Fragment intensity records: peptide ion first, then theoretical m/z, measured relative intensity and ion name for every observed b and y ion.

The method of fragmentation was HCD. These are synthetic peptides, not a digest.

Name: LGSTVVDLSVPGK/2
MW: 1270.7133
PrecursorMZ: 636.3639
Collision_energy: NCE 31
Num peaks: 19
147.113 60 y1
171.113 90 b2
204.134 80 y2
258.145 40 b3
301.187 999 y3
359.193 30 b4
400.255 70 y4
458.261 30 b5
487.287 60 y5
600.372 70 y6
672.356 20 b7
715.398 110 y7
814.467 250 y8
872.472 20 b9
913.535 100 y9
971.541 20 b10
1014.583 50 y10
1101.615 30 y11
1158.636 60 y12

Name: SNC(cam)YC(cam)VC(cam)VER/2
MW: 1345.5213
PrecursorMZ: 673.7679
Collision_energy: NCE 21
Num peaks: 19
175.119 110 y1
202.082 230 b2
304.162 200 y2
362.113 370 b3
403.230 120 y3
493.215 20 y7^2
525.176 110 b4
563.261 569 y4
573.230 999 y8^2
630.252 110 y9^2
662.329 330 y5
685.207 70 b5
784.275 90 b6
822.360 579 y6
944.306 20 b7
985.423 450 y7
1043.374 30 b8
1145.454 230 y8
1172.417 20 b9

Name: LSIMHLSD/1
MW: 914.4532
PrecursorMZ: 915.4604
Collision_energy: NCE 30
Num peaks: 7
314.207 140 b3
445.248 120 b4
471.220 689 y4
582.307 999 b5
602.260 200 y5
695.391 589 b6
782.423 100 b7

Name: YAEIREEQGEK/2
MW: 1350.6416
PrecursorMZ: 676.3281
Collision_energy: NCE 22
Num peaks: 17
147.113 470 y1
235.108 230 b2
333.177 340 y3
364.150 180 b3
461.235 440 y4
494.757 999 y8^2
559.278 190 y9^2
590.278 160 y5
594.796 80 y10^2
603.275 210 b10^2
762.378 70 b6
891.421 480 b7
988.506 70 y8
1019.479 270 b8
1076.501 80 b9
1117.548 70 y9
1205.543 729 b10

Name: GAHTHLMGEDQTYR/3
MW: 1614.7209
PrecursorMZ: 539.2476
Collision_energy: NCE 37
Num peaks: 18
129.066 30 b2
175.119 420 y1
252.619 180 b5^2
266.125 160 b3
309.161 380 b6^2
338.182 210 y2
367.172 210 b4
374.682 70 b7^2
439.230 250 y3
504.231 599 b5
567.289 470 y4
617.315 270 b6
682.315 440 y5
779.857 60 y13^2
811.358 120 y6
868.380 999 y7
999.420 430 y8
1112.504 110 y9